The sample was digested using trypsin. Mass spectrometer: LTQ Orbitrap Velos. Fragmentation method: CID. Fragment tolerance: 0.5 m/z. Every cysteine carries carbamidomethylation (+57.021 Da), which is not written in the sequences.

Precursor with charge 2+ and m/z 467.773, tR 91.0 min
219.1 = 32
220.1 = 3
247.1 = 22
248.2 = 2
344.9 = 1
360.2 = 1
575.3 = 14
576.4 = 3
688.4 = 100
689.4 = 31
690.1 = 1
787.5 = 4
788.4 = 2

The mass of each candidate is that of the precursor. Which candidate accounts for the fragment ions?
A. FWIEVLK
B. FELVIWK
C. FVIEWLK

Best fit: C

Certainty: almost certain
Ion assignments:
mz,ion
575.3,y4
688.4,y5
787.5,y6
247.1,b2
360.2,b3
788.4,b6
219.1,a2
576.4,y4 iso1
689.4,y5 iso1